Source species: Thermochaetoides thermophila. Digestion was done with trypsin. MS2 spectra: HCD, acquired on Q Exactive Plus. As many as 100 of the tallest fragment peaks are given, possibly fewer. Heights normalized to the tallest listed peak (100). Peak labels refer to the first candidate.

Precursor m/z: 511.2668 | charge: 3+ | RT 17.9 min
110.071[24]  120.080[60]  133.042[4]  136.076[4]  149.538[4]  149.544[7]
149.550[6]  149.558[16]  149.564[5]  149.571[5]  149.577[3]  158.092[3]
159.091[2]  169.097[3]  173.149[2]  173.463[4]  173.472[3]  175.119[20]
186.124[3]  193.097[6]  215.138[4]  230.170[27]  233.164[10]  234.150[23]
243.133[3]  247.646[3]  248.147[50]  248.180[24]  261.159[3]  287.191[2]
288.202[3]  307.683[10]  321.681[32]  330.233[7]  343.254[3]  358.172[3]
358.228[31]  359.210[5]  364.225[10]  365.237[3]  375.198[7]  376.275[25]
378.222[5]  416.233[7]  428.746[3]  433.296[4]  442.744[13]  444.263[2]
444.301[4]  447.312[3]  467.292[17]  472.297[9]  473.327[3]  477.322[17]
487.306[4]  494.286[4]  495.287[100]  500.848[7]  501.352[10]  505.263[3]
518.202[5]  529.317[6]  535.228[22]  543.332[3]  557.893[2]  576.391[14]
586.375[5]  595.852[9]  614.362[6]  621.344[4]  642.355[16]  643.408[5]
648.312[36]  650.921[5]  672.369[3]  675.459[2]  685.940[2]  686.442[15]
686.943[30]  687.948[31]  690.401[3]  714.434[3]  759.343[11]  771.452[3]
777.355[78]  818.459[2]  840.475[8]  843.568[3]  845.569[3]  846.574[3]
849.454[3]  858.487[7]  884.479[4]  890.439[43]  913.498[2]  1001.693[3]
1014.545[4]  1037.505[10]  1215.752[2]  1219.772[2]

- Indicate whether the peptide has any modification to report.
  Yes, namely a TMT 6/10/11-plex tag on the N-terminus, carbamidomethylation on C8 and deamidation on Q10.

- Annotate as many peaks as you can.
  175.119 -> y1; 375.198 -> y3; 535.228 -> y4; 648.312 -> y5; 777.355 -> y6; 890.439 -> y7; 1037.505 -> y8; 287.191 -> b1; 358.228 -> b2; 495.287 -> b3; 248.147 -> b3++; 642.355 -> b4; 321.681 -> b4++; 378.222 -> b5++; 884.479 -> b6; 442.744 -> b6++; 158.092 -> y1-NH3; 358.172 -> y3-NH3; 518.202 -> y4-NH3; 759.343 -> y6-H2O; 330.233 -> a2; 467.292 -> a3; 614.362 -> a4; 505.263 -> parent-H2O+++; 215.138 -> int IE-CO; 233.164 -> int FI-CO; 243.133 -> int IE; 261.159 -> int FI; 110.071 -> immonium H; 120.080 -> immonium F; 133.042 -> immonium C(cam); 230.170 -> cleaved tag

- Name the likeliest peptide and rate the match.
  [+229.1629]-GAHFIELC[+57.0215]AQ[+0.9840]R
Conf.: near certain

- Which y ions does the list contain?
  y1, y3, y4, y5, y6, y7 and y8.

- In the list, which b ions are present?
  b1, b2, b3, b4, b5 and b6.